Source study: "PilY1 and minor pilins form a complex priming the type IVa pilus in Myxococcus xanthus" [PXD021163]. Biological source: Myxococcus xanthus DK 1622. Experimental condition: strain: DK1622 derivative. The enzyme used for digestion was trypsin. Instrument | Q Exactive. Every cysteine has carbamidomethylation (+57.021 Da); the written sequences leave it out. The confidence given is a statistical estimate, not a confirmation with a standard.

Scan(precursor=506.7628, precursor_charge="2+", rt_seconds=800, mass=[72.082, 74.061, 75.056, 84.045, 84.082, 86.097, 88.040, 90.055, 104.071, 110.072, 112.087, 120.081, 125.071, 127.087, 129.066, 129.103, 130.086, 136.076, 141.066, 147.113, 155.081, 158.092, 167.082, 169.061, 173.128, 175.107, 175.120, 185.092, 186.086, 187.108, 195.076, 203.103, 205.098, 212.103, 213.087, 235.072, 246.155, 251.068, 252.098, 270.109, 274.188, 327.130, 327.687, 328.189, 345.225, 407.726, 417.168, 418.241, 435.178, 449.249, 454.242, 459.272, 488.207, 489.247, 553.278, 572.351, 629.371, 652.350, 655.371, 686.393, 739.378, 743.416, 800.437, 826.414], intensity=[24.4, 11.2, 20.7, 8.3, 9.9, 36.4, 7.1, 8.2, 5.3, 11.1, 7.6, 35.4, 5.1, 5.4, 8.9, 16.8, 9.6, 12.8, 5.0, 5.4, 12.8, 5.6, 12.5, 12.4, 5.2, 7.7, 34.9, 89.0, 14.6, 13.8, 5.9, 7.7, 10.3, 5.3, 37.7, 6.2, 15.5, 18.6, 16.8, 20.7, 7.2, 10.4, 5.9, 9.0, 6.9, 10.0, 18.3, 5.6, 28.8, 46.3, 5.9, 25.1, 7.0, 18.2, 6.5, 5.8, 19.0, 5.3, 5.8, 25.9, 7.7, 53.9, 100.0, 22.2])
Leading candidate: DPGGGGINVAR [0.99]
Chemical formula: C41H69N15O15 | Calculated mass: 1011.5098 Da | Intensity explained: 58% | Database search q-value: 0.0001 | From protein: 6-phosphofructokinase (pfkB, Q1D9T1)
Annotated peaks: imm. V (72.082), imm. L/I (86.097), a1 (88.040), imm. R-NH3 (112.087), int(PG-CO) (127.087), int(PG) (155.081), y1-NH3 (158.092), y1 (175.120), a2 (185.092), b2-H2O (195.076), int(PGG) (212.103), b2 (213.087), y2 (246.155), b3-H2O (252.098), b3 (270.109), b4 (327.130), y3 (345.225), y10^2 (449.249), y4 (459.272), y5 (572.351), y6 (629.371), y7 (686.393), y8 (743.416), y9 (800.437)